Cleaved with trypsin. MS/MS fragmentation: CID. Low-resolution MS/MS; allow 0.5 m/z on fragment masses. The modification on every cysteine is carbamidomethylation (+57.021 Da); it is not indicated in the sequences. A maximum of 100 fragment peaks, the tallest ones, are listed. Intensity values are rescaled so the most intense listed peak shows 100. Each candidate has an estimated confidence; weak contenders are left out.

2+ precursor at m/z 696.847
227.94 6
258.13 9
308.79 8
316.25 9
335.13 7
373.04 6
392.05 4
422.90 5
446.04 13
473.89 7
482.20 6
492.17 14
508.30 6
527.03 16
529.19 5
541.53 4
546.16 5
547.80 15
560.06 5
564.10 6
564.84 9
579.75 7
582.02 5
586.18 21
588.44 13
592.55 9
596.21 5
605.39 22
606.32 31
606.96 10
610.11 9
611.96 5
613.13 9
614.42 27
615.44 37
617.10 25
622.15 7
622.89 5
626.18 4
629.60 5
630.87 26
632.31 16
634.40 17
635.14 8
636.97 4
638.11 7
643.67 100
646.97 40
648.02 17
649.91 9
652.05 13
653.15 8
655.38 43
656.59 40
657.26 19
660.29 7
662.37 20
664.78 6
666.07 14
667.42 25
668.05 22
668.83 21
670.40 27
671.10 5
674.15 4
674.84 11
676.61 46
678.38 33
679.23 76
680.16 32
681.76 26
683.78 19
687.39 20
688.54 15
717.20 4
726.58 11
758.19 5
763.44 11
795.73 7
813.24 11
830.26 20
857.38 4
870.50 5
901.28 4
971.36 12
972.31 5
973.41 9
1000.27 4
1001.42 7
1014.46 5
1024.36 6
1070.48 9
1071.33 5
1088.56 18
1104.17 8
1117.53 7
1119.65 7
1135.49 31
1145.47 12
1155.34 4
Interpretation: TRPHSFSSTSGTK
ID confidence: 99%
Modifications: none
Elemental formula: C58H93N19O21
Monoisotopic mass: 1391.6793 Da
Backbone bonds with an ion: 7 of 12
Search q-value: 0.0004
Residues whose order the peaks leave open: T1-R2, P3-H4, S5-F6, S8-T9, T12-K13
Matched peaks: 1135.49 y11, 667.42 y7, 1088.56 b10, 492.17 b4, 1145.47 b11, 813.24 b7, 1070.48 b10-H2O, 258.13 b2, 1001.42 b9, 1071.33 b10-H2O iso1, 901.28 y9, 392.05 y4